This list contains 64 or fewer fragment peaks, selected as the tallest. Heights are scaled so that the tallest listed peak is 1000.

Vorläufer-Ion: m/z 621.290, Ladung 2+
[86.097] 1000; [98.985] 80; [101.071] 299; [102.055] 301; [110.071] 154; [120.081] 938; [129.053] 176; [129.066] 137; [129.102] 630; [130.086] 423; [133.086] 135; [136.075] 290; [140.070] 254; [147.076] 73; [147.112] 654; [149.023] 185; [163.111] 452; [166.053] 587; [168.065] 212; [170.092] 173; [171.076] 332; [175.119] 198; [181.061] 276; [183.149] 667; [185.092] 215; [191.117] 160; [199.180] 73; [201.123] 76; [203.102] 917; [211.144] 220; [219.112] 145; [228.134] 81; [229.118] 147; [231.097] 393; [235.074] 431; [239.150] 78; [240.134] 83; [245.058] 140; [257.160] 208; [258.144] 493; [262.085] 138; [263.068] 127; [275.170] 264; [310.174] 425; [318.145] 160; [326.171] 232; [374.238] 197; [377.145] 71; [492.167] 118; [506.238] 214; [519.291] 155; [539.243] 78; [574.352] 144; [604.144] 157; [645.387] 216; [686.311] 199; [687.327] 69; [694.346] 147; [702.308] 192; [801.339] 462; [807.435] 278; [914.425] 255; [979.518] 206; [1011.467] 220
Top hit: TEPLDFNDYK 99%
Modified residues: none
Taxon: Homo sapiens
Peak identities:
147.112	y1+
310.174	y2+
539.243	y4+
686.311	y5+
801.339	y6+
914.425	y7+
1011.467	y8+
506.238	y8++
231.097	b2+
129.102	y1-H2O+
130.086	y1-NH3+
203.102	a2+
326.171	int PLD
377.145	int DFN
492.167	int DFND
702.308	int PLDFND
86.097	imm(L/I)
102.055	imm(E)
120.081	imm(F)
136.075	imm(Y)

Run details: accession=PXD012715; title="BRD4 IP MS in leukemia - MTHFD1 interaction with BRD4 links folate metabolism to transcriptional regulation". The sample was obtained from Homo sapiens. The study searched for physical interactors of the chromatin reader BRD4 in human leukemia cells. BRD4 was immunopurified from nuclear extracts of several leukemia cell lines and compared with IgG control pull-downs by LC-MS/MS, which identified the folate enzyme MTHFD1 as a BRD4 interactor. Conditions of this sample: material: nuclear extract of leukemia cells; extract: BRD4 immunopurification, on-bead digest. Digestion: trypsin. The peptide ions were fragmented by HCD; the mass spectrometer was Q Exactive.